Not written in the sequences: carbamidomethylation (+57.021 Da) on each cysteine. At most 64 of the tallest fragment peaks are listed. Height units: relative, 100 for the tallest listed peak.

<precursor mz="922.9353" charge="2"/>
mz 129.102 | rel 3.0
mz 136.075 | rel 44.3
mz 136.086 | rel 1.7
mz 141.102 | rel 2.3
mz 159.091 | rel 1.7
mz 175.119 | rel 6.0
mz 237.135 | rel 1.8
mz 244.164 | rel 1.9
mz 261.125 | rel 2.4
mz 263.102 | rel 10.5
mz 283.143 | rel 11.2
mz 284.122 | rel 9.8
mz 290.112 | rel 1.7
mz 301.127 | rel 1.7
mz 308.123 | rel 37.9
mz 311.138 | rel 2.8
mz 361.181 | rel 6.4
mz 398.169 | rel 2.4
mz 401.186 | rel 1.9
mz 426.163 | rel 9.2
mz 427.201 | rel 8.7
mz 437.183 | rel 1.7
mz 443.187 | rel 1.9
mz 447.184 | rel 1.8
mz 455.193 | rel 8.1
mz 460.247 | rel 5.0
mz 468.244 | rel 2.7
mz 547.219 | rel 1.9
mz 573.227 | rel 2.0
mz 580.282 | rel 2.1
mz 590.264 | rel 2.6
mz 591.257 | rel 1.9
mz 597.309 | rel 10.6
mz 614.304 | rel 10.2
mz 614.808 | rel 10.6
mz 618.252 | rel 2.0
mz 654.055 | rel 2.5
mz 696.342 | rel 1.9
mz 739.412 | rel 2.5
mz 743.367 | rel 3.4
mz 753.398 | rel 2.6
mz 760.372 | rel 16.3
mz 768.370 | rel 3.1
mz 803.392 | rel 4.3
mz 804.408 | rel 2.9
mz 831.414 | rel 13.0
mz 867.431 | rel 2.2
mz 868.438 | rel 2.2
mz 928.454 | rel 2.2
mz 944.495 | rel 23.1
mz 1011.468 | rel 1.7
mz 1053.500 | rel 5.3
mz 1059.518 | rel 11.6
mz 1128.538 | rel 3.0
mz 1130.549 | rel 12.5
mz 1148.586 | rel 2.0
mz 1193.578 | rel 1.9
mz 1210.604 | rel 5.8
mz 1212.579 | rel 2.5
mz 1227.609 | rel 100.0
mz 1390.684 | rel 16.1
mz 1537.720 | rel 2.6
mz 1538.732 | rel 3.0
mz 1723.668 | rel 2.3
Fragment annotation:
ion	m/z
imm(Y)	136.08
y1	175.12
internal HV	237.14
internal YF-CO	283.14
internal PAD	284.12
b3-H2O	290.11
internal YH	301.13
b3	308.12
internal YF	311.14
y3	361.18
b4-H2O	437.18
internal YPAD	447.18
b4	455.19
y4	460.25
internal PADLA	468.24
y5-NH3	580.28
y5	597.31
y11++	614.30
y11++ 13C	614.81
b5	618.25
y6	760.37
y7	831.41
y8	944.50
y9	1059.52
y10	1130.55
y11-NH3	1210.60
y11	1227.61
y12	1390.68
y13	1537.72
y13 13C	1538.73
Candidate: SGYFYPADLAYHVGER (0.99)
Modifications: none | Elemental formula: C86H117N21O25 | Precursor error: +1.7 ppm | Cleavages seen: 12 of 15 | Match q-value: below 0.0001 | Source protein: EF-hand domain-containing protein (MEDL_43523, A0A8S3TB68) | Location: 110-125 | Neutral mass: 1843.856 Da | Stretches of unproven order: S1-Y3, G14-E15

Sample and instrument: Sample species: Mytilus edulis. Recorded for this sample: material: digestive gland mitochondria; extract: phosphoprotein enrichment; treatment: normoxic control. The protein sample was treated with trypsin for digestion. Data acquired on Q Exactive.